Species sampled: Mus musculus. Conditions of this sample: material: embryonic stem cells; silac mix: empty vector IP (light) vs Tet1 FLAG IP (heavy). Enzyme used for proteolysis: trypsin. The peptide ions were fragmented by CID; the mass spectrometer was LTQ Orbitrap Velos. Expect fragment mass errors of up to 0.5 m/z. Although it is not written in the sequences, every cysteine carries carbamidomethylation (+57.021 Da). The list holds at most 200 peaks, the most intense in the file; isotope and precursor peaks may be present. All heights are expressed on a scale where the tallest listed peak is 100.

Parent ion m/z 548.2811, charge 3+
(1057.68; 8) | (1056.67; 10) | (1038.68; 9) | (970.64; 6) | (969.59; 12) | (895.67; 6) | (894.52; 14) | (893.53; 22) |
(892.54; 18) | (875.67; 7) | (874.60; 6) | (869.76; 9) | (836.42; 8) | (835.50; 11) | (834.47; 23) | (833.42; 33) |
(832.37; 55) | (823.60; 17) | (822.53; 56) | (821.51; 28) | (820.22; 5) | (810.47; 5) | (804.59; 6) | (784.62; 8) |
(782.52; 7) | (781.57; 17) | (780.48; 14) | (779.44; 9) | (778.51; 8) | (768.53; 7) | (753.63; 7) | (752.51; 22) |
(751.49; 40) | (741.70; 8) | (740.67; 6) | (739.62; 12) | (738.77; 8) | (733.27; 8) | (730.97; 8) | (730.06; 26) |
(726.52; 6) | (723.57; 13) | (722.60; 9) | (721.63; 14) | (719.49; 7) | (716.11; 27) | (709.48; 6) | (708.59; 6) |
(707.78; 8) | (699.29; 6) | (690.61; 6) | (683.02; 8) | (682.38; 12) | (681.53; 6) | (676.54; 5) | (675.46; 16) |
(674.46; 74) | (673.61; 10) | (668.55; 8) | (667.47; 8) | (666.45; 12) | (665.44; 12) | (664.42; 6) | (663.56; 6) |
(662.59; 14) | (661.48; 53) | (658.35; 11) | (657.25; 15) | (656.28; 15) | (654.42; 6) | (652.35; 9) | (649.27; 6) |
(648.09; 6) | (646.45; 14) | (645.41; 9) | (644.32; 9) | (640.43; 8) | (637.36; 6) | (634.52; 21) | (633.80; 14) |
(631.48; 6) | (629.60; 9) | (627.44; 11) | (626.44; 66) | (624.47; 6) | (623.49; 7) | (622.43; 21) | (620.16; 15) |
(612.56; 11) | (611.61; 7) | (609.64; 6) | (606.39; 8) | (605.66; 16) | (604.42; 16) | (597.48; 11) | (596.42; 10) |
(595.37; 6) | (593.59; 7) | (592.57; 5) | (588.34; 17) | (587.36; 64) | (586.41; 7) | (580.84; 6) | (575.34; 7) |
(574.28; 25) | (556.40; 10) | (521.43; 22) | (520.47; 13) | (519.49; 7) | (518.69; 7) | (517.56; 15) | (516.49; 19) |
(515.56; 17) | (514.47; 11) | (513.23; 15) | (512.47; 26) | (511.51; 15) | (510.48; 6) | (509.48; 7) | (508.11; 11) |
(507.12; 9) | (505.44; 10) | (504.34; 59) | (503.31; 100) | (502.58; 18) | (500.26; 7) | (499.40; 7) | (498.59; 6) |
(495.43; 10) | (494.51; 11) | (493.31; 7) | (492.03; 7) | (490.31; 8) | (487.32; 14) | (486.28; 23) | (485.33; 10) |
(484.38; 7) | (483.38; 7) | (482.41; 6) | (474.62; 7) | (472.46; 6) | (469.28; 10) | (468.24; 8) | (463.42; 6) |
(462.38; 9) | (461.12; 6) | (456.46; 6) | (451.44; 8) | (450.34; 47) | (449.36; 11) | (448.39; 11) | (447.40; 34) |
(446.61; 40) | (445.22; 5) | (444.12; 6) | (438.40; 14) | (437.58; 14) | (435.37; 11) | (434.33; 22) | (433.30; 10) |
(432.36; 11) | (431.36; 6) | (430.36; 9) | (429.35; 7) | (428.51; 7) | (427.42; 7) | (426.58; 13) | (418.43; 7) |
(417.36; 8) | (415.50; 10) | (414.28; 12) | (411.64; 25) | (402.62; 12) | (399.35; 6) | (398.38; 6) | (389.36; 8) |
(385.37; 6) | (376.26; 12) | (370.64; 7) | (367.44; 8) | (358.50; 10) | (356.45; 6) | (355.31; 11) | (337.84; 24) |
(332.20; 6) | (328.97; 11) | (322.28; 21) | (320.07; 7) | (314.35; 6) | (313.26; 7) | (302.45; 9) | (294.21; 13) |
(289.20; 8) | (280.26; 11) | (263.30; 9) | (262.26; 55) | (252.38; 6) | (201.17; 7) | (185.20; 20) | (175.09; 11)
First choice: R[Label:13C(6)15N(4)]IPGSTEAFSHQHR[Label:13C(6)15N(4)]
Probability correct: 99%
Other possibilities: nothing close
Molecular formula: C57[13C]12H107N17[15N]8O21 | Monoisotopic mass: 1641.8239 Da | Precursor mass error: -1.5 ppm | Bond coverage: 11 of 13 | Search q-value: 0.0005 | Organism: Mus musculus
Assigned peaks: 674.46: y5 | 587.36: y4 | 822.53: b8 | 262.26: b2-H2O | 661.48: b12²⁺ | 450.34: y3 | 751.49: b7 | 446.61: y7²⁺ | 821.51: y6 | 730.06: b13²⁺ or y13-H2O²⁺ | 752.51: b7 isotope | 434.33: b4 | 521.43: b5 | 322.28: y2 | 622.43: b6 | 185.20: y1 | 892.54: y7 | 823.60: b8 isotope | 588.34: y4 isotope | 604.42: b6-H2O | 675.46: y5 isotope | 511.51: y8²⁺ | 682.38: y12²⁺ | 969.59: b9 | 376.26: b7²⁺ | 597.48: b11²⁺ | 432.36: y3-H2O | 280.26: b2 | 1056.67: b10 | 485.33: b9²⁺ | 451.44: y3 isotope | 1057.68: b10 isotope | 623.49: b6 isotope | 970.64: b9 isotope